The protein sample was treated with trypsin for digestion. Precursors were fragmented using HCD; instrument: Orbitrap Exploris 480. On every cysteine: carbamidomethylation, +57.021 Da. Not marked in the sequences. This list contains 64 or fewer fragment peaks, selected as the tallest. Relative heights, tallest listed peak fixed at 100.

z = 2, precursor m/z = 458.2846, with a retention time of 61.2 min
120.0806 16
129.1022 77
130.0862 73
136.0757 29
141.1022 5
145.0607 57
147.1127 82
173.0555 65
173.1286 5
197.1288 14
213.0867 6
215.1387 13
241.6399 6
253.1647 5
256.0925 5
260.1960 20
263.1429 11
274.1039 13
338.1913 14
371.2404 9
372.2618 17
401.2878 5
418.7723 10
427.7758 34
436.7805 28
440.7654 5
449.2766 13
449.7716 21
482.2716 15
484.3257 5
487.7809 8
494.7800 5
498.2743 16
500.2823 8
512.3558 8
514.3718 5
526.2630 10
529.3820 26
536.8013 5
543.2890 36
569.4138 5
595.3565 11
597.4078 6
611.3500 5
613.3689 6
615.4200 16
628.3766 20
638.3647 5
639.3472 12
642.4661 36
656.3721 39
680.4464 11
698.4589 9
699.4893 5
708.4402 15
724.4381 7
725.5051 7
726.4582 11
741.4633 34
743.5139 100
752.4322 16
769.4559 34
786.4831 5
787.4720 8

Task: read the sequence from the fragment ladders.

Given a precursor m/z of 458.2846 and a charge of 2+, the neutral mass equals 914.555 Da.

y series, C-terminal residue first, counted from water plus a proton (19.018):
y1 147.1127: +128.0949 = K
y2 260.1960: +113.0833 = L/I
y4 529.3820: +269.1860 = a gap, perhaps L/I + R
y5 642.4661: +113.0841 = L/I
y6 743.5139: +101.0478 = T
What remains between the final y ion and the whole peptide (MH+)? 172.05 = a gap, perhaps D + G

b-ion series, N-terminus onward, starting at 1.007 (a proton):
b(n) 173.0555: +172.0482 = a gap, perhaps D + G
b(n) 274.1039: +101.0484 = T
b(n) 543.2890: +269.1851 = a gap, perhaps L/I + R
b(n) 656.3721: +113.0831 = L/I
b(n) 769.4559: +113.0838 = L/I
From the end of the b ladder to the whole peptide (MH+, less water): 128.10 = K

b 543.2890 plus y 529.3820 differs from the neutral mass plus two protons by 156.10 = R

Combined: [172.0482]TLRLLK. These steps give only the mass of each gap. Any L could be I.

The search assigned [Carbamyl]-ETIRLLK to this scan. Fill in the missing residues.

[Carbamyl]-E accounts for the 172.0482 gap (calc. 172.048).
Total: 914.555 Da calculated, 914.555 Da from the precursor.

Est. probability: 90%
Assignments: y1-H2O at 129.10 | y1-NH3 at 130.09 | a1 at 145.06 | y1 at 147.11 | b1 at 173.06 | int(TI-H2O) at 197.13 | int(TI) at 215.14 | b2-H2O at 256.09 | y2 at 260.20 | b4-H2O²⁺ at 263.14 | b2 at 274.10 | int(TIR) at 371.24 | y6²⁺ at 372.26 | prec-H2O²⁺ at 449.28 | prec-NH3²⁺ at 449.77 | int(TIRL) at 484.33 | y4-NH3 at 512.36 | b4-NH3 at 526.26 | y4 at 529.38 | b4 at 543.29 | a5 at 628.38 | b5-H2O at 638.36 | b5-NH3 at 639.35 | y5 at 642.47 | b5 at 656.37 | y6-H2O at 725.51 | a6 at 741.46 | y6 at 743.51 | b6-NH3 at 752.43 | b6 at 769.46